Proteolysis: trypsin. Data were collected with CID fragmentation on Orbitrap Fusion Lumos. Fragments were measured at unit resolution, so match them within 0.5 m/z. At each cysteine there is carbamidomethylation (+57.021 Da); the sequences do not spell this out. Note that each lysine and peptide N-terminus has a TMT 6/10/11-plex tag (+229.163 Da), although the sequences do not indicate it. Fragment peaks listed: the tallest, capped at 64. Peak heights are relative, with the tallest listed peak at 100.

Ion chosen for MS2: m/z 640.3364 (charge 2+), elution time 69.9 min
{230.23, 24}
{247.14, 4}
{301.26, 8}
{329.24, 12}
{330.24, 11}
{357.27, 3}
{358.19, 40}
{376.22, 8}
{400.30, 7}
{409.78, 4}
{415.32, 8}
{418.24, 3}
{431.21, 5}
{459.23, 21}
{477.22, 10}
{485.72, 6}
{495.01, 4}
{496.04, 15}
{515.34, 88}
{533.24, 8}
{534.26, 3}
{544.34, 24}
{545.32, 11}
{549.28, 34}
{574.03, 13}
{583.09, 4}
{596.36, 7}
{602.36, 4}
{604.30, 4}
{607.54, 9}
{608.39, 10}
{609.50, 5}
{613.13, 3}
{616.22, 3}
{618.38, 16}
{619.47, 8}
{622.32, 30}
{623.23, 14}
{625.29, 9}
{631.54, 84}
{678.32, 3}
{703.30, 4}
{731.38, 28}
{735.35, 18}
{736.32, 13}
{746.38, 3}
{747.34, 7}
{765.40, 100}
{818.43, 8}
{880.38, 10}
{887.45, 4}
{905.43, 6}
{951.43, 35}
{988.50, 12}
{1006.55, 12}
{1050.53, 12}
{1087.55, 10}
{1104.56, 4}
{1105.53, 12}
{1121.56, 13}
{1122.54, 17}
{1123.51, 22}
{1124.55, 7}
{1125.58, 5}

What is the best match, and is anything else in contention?
* VADSESSTVR: confident

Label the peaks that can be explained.
765.40,y7+
515.34,b3+
631.54,p-H2O++
358.19,y3-NH3+
951.43,y9+
549.28,y5+
731.38,b5+
988.50,b8-H2O+
1006.55,b8+
1105.53,b9+
329.24,b1+
1087.55,b9-H2O+
880.38,y8+
301.26,a1+
818.43,b6+
400.30,b2+
747.34,y7-H2O+
905.43,b7+
887.45,b7-H2O+
703.30,a5+
602.36,b4+
357.27,y3-H2O+
678.32,y6+

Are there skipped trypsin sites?
No site was missed.

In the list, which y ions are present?
y5, y6, y7, y8 and y9.

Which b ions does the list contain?
b1, b2, b3, b4, b5, b6, b7, b8 and b9.

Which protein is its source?
NHL repeat containing 2 (Nhlrc2, A0ABK0M4I3), residues 428 to 437.